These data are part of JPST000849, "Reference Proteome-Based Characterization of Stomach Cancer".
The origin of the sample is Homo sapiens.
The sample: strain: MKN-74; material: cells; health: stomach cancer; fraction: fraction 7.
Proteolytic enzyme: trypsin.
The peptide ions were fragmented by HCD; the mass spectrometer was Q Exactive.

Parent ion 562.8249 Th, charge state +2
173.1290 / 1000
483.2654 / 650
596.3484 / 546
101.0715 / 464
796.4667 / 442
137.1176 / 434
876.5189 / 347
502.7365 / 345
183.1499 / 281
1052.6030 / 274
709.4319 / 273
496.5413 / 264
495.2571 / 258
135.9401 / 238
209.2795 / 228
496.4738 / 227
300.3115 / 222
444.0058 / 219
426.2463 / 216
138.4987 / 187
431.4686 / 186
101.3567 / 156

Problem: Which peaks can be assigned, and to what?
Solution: 426.2463 (y4), 483.2654 (y5), 596.3484 (y6), 709.4319 (y7), 796.4667 (b8), 137.1176 (y1-18), 173.1290 (a2), 101.0715 (Imm-Q)

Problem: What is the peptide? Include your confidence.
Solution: SLQSLLGPSSK[+8.0142] (near certain)

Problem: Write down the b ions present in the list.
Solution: b8.

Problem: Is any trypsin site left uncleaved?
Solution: No.